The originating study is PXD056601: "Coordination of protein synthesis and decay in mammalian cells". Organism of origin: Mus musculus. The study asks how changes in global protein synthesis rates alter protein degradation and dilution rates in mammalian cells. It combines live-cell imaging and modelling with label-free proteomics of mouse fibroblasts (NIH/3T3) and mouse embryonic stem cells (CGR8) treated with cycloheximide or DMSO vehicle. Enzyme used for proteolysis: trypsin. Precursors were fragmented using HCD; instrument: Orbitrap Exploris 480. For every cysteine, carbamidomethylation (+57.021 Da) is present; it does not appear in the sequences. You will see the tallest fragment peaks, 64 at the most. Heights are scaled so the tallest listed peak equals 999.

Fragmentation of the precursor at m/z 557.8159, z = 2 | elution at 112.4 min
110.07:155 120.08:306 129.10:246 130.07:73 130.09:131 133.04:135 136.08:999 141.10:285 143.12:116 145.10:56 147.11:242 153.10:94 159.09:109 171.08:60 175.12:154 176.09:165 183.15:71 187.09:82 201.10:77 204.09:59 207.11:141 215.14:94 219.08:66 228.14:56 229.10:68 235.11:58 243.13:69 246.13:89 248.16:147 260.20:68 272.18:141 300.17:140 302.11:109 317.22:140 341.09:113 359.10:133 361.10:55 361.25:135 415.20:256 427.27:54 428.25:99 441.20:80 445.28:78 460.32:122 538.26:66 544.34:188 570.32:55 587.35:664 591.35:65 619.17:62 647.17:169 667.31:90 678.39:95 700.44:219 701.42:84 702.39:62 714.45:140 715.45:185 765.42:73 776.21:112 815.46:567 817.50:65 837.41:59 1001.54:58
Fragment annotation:
175.12 → y1 +R
587.35 → y5
700.44 → y6 +I
815.46 → y7 +D
1001.54 → y8 +W
300.17 → b2 +LW
415.20 → b3 +D
570.32 → y5-NH3
272.18 → a2
159.09 → imm W
Leading candidate: LWDIPLTTR
Reliability: 99%
Modifications: none | Elemental formula: C52H83N13O14 | Precursor mass error: -0.9 ppm | Intensity explained: 26% | Organism: Mus musculus | Observed mass: 1113.617 Da
Likely co-fragmented peptide: ESCLEAYTGIVQGLK, 3+, precursor 556.62. Ions: y1 147.11, y2 260.20, y3 317.22, y4 445.28, y5 544.34, y7 714.45